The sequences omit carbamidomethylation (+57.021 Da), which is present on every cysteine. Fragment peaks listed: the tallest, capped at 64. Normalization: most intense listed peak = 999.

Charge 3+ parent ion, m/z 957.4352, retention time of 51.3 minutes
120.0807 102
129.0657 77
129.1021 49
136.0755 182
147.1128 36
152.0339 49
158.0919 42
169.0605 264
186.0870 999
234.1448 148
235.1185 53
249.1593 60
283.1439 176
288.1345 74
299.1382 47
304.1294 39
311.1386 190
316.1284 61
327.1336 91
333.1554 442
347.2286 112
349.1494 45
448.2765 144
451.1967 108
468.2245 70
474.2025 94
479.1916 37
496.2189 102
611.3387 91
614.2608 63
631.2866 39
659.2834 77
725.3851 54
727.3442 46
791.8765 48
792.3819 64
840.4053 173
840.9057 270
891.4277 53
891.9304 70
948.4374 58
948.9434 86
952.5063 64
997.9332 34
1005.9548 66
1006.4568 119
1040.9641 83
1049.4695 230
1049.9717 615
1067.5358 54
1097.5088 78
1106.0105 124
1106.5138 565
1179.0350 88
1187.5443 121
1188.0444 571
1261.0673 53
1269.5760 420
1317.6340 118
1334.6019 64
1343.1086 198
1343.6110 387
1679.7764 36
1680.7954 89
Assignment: GQFYYISDDTPHQ[+0.9840]SYDNLNYTLSK, favoured, 80%; else GQFYYISDDTPHQSYDNLNYTLSK via the M+1 peak, outside chance, 10%
The extra dalton could be deamidation or an isotope peak.
Fragment matches for the leading candidate: 147.1128 [y1], 234.1448 [y2], 347.2286 [y3], 448.2765 [y4], 611.3387 [y5], 725.3851 [y6], 952.5063 [y8], 1067.5358 [y9], 1317.6340 [y11], 792.3819 [y13^2], 1680.7954 [y14], 840.9057 [y14^2], 891.4277 [y15^2], 948.9434 [y16^2], 1006.4568 [y17^2], 1049.9717 [y18^2], 1106.5138 [y19^2], 1188.0444 [y20^2], 1269.5760 [y21^2], 1343.1086 [y22^2], 186.0870 [b2], 333.1554 [b3], 496.2189 [b4], 659.2834 [b5], 129.1021 [y1-H2O], 997.9332 [y17-NH3^2], 1040.9641 [y18-H2O^2], 1097.5088 [y19-H2O^2], 1179.0350 [y20-H2O^2], 1261.0673 [y21-NH3^2], 1334.6019 [y22-NH3^2], 169.0605 [b2-NH3], 316.1284 [b3-NH3], 479.1916 [b4-NH3], 158.0919 [a2], 468.2245 [a4], 631.2866 [a5], 235.1185 [int PH], 283.1439 [int FY-CO], 299.1382 [int YY-CO], 311.1386 [int FY], 327.1336 [int YY], 451.1967 [int DTPH], 474.2025 [int FYY], 614.2608 [int PHQ[+0.9840]SY], 120.0807 [F immonium], 136.0755 [Y immonium], 891.9304 [y15^2 iso1], 1343.6110 [y22^2 iso1]

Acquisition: The sample was taken from Homo sapiens. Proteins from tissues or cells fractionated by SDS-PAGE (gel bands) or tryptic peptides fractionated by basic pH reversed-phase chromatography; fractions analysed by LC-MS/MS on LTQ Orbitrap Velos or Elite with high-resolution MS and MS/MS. Sample conditions: clinical group: histologically normal; time: fetal; material: placenta; extract: SDS-PAGE gel protein fractionation; method: gel fractionation, LTQ Orbitrap Velos; fraction: 18. The enzyme used for digestion was trypsin. Peptides were fragmented with HCD.